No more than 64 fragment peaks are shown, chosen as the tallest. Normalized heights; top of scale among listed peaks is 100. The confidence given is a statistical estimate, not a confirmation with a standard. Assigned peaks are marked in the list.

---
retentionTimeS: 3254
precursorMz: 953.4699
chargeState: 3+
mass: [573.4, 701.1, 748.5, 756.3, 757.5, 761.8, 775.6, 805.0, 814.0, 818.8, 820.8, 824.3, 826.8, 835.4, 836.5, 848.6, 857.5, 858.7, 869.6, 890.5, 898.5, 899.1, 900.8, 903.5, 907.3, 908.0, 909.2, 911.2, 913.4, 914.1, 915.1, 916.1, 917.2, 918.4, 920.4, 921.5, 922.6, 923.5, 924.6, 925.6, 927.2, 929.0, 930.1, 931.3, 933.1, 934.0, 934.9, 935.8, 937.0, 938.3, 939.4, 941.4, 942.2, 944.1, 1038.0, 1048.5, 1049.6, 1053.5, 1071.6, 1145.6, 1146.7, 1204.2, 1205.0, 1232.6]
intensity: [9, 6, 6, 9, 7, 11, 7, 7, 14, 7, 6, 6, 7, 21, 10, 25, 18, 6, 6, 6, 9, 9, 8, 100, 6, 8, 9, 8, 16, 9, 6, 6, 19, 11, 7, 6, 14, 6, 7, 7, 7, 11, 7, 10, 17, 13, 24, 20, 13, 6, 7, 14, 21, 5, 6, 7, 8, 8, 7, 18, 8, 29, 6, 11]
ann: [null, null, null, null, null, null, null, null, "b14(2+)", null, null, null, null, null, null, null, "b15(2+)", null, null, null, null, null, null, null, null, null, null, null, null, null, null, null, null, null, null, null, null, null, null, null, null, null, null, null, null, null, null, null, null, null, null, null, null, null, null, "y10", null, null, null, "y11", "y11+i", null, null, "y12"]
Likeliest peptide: [Acetyl]-MFSEQAAQRAHTLLSPPSANNATFAR (90%)
Mods: acetylation on the N-terminus | Molecular formula: C123H192N38O39S | Theoretical neutral mass: 2857.3930 Da | Mass error: -1.8 ppm | Intensity explained: 10% | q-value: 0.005 | Source protein: DNA polymerase delta subunit 2 (POLD2, P49005) | Species: Homo sapiens | Stretches of unproven order: M1-L14, P17-R26

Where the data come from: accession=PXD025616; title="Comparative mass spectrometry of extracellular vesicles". Species listed for the study: Homo sapiens and Mus musculus. Recorded for this sample: treatment: ITGAV immunoprecipitation; extract: anti-ITGAV pull-down with streptavidin magnetic beads. Protease for the digest: trypsin. The measurements used Orbitrap Fusion Lumos as the mass spectrometer and CID for fragmentation. Low-resolution MS/MS; allow 0.5 m/z on fragment masses.